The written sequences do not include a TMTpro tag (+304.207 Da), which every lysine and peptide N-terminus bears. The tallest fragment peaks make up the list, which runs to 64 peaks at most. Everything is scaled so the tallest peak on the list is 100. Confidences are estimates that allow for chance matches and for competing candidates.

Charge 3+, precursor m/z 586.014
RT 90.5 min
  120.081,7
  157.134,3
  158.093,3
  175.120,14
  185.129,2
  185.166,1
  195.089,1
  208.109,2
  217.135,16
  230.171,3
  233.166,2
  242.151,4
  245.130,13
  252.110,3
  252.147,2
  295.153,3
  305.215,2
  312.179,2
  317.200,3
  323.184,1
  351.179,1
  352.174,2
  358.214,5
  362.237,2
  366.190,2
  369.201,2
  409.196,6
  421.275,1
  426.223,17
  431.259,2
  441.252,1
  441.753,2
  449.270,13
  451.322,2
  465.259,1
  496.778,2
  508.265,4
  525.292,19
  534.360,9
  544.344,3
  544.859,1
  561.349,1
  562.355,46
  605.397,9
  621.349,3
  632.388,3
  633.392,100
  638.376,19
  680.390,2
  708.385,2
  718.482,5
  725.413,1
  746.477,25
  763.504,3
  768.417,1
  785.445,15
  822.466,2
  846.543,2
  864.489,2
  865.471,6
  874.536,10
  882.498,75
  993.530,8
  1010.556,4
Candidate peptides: {"GSLALQPFLVGGHR": "99%"}
Mods: only the fixed ones; Molecular formula: C74[13C]7H131N21[15N]2O20; Theoretical neutral mass: 1755.0116 Da; Protein match: Leucine-rich repeat LGI family member 3 (Lgi3, Q8K406); Location: 466-479; Species: Mus musculus; Precursor neutral mass: 1755.020 Da; Residues the ladder does not order: none
Matched peaks: F immonium (120.081) | int LA-CO (157.134) | y1-NH3 (158.093) | y1 (175.120) | int LA (185.129) | int GH (195.089) | int PF-CO (217.135) | int LQ (242.151) | int PF (245.130) | int GGH (252.110) | y2-NH3 (295.153) | intact tag (305.215) | y2 (312.179) | int VGGH (351.179) | y3-NH3 (352.174) | int PFL (358.214) | b1 (362.237) | y3 (369.201) | y4-NH3 (409.196) | a2 (421.275) | y4 (426.223) | b2-H2O (431.259) | y8(2+) (441.753) | b2 (449.270) | y5-NH3 (508.265) | y5 (525.292) | a3 (534.360) | b3-H2O (544.344) | b3 (562.355) | a4 (605.397) | y6-NH3 (621.349) | b4 (633.392) | y6 (638.376) | a5 (718.482) | b5 (746.477) | y7-NH3 (768.417) | y7 (785.445) | a6 (846.543) | y8-NH3 (865.471) | b6 (874.536) | y8 (882.498) | y9-NH3 (993.530) | y9 (1010.556)

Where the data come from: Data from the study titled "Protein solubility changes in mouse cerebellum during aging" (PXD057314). Sample from Mus musculus. Experimental condition: run type: fraction series; material: cerebellum; fraction: 30. The peptides result from digestion with trypsin. Precursors were fragmented using HCD; instrument: Orbitrap Exploris 480.